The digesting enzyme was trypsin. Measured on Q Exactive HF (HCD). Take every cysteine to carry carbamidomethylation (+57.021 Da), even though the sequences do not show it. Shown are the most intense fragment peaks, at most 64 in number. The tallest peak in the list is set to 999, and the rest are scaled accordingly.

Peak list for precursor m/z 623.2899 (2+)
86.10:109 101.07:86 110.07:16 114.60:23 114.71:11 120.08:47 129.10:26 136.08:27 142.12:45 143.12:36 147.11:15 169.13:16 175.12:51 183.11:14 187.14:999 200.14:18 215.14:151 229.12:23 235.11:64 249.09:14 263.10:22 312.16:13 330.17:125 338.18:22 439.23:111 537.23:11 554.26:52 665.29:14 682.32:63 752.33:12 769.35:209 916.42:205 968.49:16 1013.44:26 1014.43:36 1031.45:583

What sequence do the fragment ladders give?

With m/z 623.2899 and charge 2+, the precursor has a neutral mass of 1244.565 Da.

The y ions, taken from the C-terminus, build up from water plus a proton (19.018):
y1 175.12: +156.10 = R
y2 338.18: +163.06 = Y
y3 439.23: +101.05 = T
y4 554.26: +115.03 = D
y5 682.32: +128.06 = Q
y6 769.35: +87.03 = S
y7 916.42: +147.07 = F
y8 1031.45: +115.03 = D
Delta (MH+ - last y): 214.12 = a gap that may be L/I + T (this step gives no order)

Take a proton (1.007) as the start and read the b series from the N-terminus:
b2 215.14: +214.13 = a gap that may be L/I + T (this step gives no order)
b3 330.17: +115.03 = D

Result: [gap 214.13]DFSQDTYR, incomplete where a mass is shown.

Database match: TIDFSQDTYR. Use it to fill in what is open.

214.13 Da is TI, whose residues add up to 214.132.
Its calculated mass is 1244.567 Da, and the precursor gives 1244.565.

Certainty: 99%
Annotation: L/I immonium = 86.10, Q immonium = 101.07, F immonium = 120.08, Y immonium = 136.08, y1 = 175.12, a2 = 187.14, b2 = 215.14, int. ID = 229.12, int. FS = 235.11, int. DF = 263.10, b3-H2O = 312.16, b3 = 330.17, y2 = 338.18, y3 = 439.23, y4-NH3 = 537.23, y4 = 554.26, y5-NH3 = 665.29, y5 = 682.32, y6-NH3 = 752.33, y6 = 769.35, y7 = 916.42, y8-H2O = 1013.44, y8-NH3 = 1014.43, y8 = 1031.45